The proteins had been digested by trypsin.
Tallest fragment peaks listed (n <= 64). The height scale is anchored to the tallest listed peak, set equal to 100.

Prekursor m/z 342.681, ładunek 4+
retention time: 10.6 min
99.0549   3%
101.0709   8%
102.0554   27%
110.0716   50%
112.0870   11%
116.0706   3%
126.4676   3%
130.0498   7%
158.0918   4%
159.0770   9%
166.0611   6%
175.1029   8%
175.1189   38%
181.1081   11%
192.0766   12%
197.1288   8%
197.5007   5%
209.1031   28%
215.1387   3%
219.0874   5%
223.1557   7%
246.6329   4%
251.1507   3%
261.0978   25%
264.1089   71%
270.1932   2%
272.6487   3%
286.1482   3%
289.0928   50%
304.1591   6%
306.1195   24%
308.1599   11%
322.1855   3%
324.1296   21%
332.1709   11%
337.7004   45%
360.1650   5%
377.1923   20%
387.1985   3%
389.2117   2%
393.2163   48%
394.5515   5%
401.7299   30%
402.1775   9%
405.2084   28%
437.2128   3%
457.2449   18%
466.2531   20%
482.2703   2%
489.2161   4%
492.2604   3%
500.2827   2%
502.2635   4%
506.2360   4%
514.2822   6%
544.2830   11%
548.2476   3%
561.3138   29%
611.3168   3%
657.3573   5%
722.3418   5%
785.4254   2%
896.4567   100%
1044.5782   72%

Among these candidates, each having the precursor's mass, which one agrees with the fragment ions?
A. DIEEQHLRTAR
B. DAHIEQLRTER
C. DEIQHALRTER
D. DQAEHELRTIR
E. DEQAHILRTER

(B)
Totals of matched b and y ions: 1 for A, 11 for B, 5 for C, 1 for D and 5 for E.

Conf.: 99%
Marked peaks:
* 101.0709 = imm. Q
* 102.0554 = imm. E
* 110.0716 = imm. H
* 112.0870 = imm. R-NH3
* 158.0918 = y1-NH3
* 159.0770 = a2
* 175.1189 = y1
* 181.1081 = int. AH-CO
* 209.1031 = int. AH
* 223.1557 = int. HI-CO
* 251.1507 = int. HI
* 270.1932 = int. LR
* 272.6487 = y4-NH3(2+)
* 286.1482 = y2-H2O
* 304.1591 = y2
* 306.1195 = b3-H2O
* 322.1855 = int. AHI
* 324.1296 = b3
* 337.7004 = y5(2+)
* 387.1985 = y3-H2O
* 393.2163 = y6-NH3(2+)
* 394.5515 = y9(3+)
* 401.7299 = y6(2+)
* 405.2084 = y3
* 437.2128 = b4
* 457.2449 = y7-H2O(2+)
* 466.2531 = y7(2+)
* 500.2827 = int. LRTE
* 514.2822 = y8-NH3(2+)
* 544.2830 = y4-NH3
* 548.2476 = b5-H2O
* 561.3138 = y4
* 785.4254 = y6-NH3
* 1044.5782 = y8